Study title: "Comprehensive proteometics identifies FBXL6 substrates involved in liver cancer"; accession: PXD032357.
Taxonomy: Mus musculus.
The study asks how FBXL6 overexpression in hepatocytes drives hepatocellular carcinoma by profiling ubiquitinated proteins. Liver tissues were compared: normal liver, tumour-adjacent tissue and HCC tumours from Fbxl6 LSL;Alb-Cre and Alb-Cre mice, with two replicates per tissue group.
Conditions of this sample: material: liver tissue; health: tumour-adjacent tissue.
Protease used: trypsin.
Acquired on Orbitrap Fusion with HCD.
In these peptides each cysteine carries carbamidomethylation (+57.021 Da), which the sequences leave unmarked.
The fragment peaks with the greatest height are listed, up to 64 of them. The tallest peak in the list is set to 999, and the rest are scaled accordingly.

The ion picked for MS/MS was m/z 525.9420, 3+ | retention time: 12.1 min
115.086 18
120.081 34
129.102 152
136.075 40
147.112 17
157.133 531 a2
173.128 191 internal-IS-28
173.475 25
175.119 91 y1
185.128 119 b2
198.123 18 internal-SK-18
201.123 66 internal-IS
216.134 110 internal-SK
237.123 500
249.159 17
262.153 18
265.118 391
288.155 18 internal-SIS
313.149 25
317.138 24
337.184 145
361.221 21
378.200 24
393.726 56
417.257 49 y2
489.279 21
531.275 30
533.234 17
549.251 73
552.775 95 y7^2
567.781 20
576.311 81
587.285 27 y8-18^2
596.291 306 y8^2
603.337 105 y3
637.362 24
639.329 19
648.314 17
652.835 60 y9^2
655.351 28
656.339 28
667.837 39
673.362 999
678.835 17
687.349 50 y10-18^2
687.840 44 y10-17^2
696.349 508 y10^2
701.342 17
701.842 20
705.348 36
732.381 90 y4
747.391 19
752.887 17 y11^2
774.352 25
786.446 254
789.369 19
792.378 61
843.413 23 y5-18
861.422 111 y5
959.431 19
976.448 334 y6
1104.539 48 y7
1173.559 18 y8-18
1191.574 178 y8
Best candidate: AISISKDEEWK(+114.04)R (confidence 0.99)
Calculated monoisotopic mass: 1574.8053 Da
Precursor mass error: -0.7 ppm
Matched intensity: 49%
Cleavages seen: 11 of 11
Order taken from the database: none